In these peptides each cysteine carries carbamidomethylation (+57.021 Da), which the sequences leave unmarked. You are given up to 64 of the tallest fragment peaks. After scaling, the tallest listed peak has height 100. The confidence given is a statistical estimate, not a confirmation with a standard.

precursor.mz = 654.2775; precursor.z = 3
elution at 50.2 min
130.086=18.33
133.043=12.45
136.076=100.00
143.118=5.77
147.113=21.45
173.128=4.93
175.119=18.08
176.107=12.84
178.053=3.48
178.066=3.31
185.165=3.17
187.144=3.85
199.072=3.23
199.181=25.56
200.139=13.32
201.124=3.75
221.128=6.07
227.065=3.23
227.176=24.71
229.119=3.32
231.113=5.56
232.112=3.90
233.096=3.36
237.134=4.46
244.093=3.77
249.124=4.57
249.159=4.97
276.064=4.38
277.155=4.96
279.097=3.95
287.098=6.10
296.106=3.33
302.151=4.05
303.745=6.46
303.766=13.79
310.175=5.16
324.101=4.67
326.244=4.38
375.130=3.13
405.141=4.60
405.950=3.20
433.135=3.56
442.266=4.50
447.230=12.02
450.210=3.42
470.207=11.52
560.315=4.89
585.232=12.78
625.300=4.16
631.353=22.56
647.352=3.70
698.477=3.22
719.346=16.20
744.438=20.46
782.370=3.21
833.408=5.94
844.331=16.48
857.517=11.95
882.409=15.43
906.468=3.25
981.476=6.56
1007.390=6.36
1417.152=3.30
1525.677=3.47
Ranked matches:
  FTAVEDQYYCVDCYK	0.99
Modifications: only the fixed ones; Elemental formula: C87H121N19O29S2; Share of listed intensity explained: 38%; Backbone bonds with an ion: 7 of 14; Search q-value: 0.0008; Taxon: Equus caballus; Residues the ladder does not order: F1-T2, A3-Y8, C10-V11
Ions assigned: y1-NH3 = 130.09, imm(C(cam)) = 133.04, imm(Y) = 136.08, y1 = 147.11, a2 = 221.13, b2-H2O = 231.11, b2 = 249.12, b3-H2O = 302.15, y2 = 310.18, int(CVD) = 375.13, y3 = 470.21, y4 = 585.23, y6 = 844.33, y7 = 1007.39

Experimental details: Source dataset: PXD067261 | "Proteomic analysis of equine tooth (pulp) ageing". Material from Equus caballus was analysed. Sample conditions: material: dental pulp of cheek tooth; extract: guanidine hydrochloride extract. The sample was digested using trypsin. Spectrometer: Q Exactive HF.